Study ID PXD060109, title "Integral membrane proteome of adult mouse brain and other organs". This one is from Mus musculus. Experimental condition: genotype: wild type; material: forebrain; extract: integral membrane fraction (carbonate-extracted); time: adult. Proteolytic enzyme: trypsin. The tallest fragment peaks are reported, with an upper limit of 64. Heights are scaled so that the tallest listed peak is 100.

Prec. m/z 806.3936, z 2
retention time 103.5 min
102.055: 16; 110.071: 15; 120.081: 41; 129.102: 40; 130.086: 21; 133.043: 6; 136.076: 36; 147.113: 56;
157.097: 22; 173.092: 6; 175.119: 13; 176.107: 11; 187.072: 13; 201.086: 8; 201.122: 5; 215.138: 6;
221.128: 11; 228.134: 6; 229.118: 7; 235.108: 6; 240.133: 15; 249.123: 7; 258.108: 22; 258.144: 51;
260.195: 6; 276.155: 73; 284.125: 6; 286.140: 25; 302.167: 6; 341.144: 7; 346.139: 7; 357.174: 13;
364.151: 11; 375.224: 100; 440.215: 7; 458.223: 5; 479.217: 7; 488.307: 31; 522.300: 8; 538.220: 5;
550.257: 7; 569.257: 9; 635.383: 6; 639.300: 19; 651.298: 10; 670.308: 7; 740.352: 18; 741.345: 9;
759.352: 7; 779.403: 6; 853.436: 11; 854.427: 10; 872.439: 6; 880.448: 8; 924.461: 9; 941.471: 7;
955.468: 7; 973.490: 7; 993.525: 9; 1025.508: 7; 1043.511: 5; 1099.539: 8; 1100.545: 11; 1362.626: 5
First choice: VGEATETALTC(triox)LVEK
Conf.: 90%
Chemical formula: C66H114N16O28S
Error: +1.1 ppm
Share of listed intensity explained: 69%
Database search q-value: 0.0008
Observed mass: 1610.773 Da
Stretches of unproven order: V1-G2
Matched peaks: 147.113 [y1], 276.155 [y2], 375.224 [y3], 488.307 [y4], 639.300 [y5], 740.352 [y6], 853.436 [y7], 924.461 [y8], 1025.508 [y9], 157.097 [b2], 286.140 [b3], 357.174 [b4], 458.223 [b5], 759.352 [b8], 872.439 [b9], 973.490 [b10], 130.086 [y1-NH3], 440.215 [b5-H2O], 569.257 [b6-H2O], 670.308 [b7-H2O], 741.345 [b8-H2O], 854.427 [b9-H2O], 955.468 [b10-H2O], 129.102 [a2], 258.144 [a3], 173.092 [int AT], 187.072 [int GE], 201.086 [int EA], 201.122 [int VE-CO], 215.138 [int LT], 229.118 [int VE], 258.108 [int GEA], 364.151 [int C(triox)LV], 479.217 [int LTC(triox)L], 102.055 [imm. E]